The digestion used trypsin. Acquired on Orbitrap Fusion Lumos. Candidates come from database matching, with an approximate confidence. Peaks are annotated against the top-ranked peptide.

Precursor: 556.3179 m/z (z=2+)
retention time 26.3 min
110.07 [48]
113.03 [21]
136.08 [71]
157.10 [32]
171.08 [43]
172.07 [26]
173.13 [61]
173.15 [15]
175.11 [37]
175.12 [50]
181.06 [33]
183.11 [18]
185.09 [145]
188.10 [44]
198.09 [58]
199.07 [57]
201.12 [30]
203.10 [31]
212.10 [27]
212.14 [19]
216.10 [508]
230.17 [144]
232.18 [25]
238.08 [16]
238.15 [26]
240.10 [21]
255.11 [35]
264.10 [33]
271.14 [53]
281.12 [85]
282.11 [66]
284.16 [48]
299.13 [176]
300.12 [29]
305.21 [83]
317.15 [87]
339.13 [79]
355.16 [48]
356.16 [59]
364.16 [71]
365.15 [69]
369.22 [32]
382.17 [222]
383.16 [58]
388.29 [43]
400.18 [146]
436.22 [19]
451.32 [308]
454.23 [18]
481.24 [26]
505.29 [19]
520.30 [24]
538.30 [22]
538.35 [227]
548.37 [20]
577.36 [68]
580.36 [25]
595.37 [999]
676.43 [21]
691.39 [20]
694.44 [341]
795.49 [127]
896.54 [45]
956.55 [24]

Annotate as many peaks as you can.
int(VG) (157.10); int(TV-CO) (173.13); int(TT-CO) (175.11); int(TV-H2O) (183.11); int(TT-H2O) (185.09); a2 (188.10); b2-H2O (198.09); b2-NH3 (199.07); int(TV) (201.12); int(TT) (203.10); b2 (216.10); b3-H2O (299.13); b3-NH3 (300.12); tag ion (305.21); b3 (317.15); b4-H2O (400.18); y1 (451.32); y2 (538.35); y3-H2O (577.36); y3 (595.37); y4-H2O (676.43); y4 (694.44); y5 (795.49); y6 (896.54)

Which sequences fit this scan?
TNTTVGSK[TMTpro] 99%

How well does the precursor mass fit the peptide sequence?
Calc. m/z 556.3175, error +0.6 ppm.